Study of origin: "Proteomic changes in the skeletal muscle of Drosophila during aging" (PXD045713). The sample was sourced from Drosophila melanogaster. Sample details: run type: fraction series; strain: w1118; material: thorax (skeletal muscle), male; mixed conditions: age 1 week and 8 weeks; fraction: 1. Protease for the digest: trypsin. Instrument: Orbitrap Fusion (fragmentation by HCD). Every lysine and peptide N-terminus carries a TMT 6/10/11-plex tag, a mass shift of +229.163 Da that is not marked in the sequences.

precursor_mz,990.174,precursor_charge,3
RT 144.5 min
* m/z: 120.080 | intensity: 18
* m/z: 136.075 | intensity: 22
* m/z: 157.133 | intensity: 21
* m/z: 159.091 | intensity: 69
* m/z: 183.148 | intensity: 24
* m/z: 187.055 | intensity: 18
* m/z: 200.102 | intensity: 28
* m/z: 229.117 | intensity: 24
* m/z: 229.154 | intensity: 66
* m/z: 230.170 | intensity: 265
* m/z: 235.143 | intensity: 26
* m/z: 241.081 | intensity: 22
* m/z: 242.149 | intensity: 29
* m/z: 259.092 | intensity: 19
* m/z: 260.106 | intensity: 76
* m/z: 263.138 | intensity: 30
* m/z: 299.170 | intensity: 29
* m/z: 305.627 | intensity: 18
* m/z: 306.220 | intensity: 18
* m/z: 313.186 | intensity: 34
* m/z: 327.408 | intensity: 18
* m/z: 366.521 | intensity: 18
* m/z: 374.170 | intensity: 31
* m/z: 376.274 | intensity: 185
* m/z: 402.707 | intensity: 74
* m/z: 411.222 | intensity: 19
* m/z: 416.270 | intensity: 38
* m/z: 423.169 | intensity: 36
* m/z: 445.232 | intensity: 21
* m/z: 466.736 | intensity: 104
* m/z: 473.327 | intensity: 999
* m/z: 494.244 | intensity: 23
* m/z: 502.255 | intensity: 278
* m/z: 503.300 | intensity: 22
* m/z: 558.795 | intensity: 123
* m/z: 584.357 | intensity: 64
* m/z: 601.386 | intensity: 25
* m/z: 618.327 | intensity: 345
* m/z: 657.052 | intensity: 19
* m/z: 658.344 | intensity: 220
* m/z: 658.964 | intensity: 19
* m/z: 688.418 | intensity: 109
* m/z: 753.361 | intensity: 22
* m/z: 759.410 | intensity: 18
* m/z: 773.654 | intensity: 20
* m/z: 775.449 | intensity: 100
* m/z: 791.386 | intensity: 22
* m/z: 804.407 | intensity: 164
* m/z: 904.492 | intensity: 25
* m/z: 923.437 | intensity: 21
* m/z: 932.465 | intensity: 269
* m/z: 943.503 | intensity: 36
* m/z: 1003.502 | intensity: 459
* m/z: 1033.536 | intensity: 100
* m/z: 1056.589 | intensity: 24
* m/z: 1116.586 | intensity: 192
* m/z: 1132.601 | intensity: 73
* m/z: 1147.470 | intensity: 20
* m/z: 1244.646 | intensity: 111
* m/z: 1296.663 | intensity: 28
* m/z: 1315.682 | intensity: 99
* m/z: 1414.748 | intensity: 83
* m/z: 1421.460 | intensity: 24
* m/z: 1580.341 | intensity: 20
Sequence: SVSDWQAIQAVMQYVEESSQPK
Probability correct: 99%
Mods: only the fixed ones
Matched intensity: 75%
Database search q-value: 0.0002
Precursor neutral mass: 2967.500 Da
Peaks accounted for: 136.075 (imm(Y)), 159.091 (imm(W)), 200.102 (int. QA), 229.117 (int. VE), 230.170 (intact tag), 235.143 (int. YV-CO), 241.081 (int. EE-H2O), 242.149 (int. IQ), 259.092 (int. EE), 260.106 (int. MQ), 263.138 (int. YV), 299.170 (int. QAV), 313.186 (int. QAI), 376.274 (y1), 416.270 (b2), 423.169 (int. MQY), 473.327 (y2), 503.300 (b3), 584.357 (y3-NH3), 601.386 (y3), 618.327 (b4), 688.418 (y4), 775.449 (y5), 804.407 (b5), 904.492 (y6), 932.465 (b6), 1003.502 (b7), 1033.536 (y7), 1116.586 (b8), 1132.601 (y8), 1244.646 (b9), 1315.682 (b10), 1414.748 (b11)